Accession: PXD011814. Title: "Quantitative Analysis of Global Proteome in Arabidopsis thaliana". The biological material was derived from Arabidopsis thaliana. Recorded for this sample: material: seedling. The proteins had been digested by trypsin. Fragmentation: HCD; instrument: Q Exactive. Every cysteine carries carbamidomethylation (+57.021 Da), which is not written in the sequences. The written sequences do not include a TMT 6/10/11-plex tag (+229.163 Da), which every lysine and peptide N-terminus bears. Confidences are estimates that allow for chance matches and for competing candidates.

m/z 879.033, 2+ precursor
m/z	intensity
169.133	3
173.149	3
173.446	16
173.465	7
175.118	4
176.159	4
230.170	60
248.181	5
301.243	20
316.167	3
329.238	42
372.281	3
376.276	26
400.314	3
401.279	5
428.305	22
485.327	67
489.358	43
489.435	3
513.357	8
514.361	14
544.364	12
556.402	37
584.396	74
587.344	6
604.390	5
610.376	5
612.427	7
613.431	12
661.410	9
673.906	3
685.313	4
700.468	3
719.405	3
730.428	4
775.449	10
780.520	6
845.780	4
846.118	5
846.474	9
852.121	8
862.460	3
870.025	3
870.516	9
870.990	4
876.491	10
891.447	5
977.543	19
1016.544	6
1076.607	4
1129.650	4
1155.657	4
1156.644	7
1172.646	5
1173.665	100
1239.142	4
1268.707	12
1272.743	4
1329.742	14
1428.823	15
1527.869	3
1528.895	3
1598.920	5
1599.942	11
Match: VVGVPVTTNGDLK
Estimated probability: 99%
Calculated monoisotopic mass: 1756.0500 Da
Share of listed intensity explained: 75%
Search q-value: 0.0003
Measured neutral mass: 1756.051 Da
Marked peaks: y1+ = 376.276, y2+ = 489.358, y3+ = 604.390, y4+ = 661.410, y5+ = 775.449, y6+ = 876.491, y7+ = 977.543, y8+ = 1076.607, y9+ = 1173.665, y9++ = 587.344, y10+ = 1272.743, y11+ = 1329.742, y12+ = 1428.823, b1+ = 329.238, b2+ = 428.305, b3+ = 485.327, b4+ = 584.396, b6+ = 780.520, b11+ = 1268.707, y9-H2O+ = 1155.657, y9-NH3+ = 1156.644, a1+ = 301.243, a2+ = 400.314, a4+ = 556.402, p-H2O++ = 870.025, p-NH3++ = 870.516, cleaved tag = 230.170